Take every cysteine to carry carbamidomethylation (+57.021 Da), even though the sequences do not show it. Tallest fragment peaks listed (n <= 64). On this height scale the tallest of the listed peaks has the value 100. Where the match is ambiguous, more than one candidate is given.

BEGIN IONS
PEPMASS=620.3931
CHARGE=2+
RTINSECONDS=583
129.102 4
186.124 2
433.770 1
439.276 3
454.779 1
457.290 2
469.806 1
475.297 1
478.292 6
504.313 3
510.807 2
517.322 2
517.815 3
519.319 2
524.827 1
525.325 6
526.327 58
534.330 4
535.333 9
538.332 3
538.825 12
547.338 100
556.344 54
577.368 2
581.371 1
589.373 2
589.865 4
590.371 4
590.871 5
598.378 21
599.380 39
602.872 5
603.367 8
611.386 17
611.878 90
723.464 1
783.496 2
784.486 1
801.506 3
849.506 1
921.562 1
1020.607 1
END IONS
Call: GKPRGIRTARK
Assignment confidence: 99%
Modifications: none; Formula: C52H98N22O13; Calculated mass: 1238.7684 Da; Share of listed intensity explained: 51%; Cleavages seen: 5 of 10; From protein: Small ribosomal subunit protein uS12 (LOC113494599, A0A7E5VKI7); Organism: Trichoplusia ni; Measured neutral mass: 1238.772 Da; Stretches of unproven order: G1-K2, P3-R4, G5-R7, A9-R10
Assigned peaks: y1-H2O at 129.102; b2 at 186.124; b8 2+ at 433.770; b4 at 439.276; y4-H2O at 457.290; y4 at 475.297; b5-H2O at 478.292; y9-NH3 2+ at 519.319; b10-H2O 2+ at 538.332; b10-NH3 2+ at 538.825; b10 2+ at 547.338; prec-H2O 2+ at 611.386; prec-NH3 2+ at 611.878; y7-H2O at 783.496; y7 at 801.506; b8-NH3 at 849.506

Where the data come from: The specimen is from Trichoplusia ni. The sample: strain: High Five cells; material: purified recombinant human UBR4/KCMF1/CALM1 complex with copurified insect proteins; extract: HisTrap affinity and size-exclusion purification. The enzyme used for digestion was trypsin. Instrument = Orbitrap Exploris 480; fragmentation = HCD.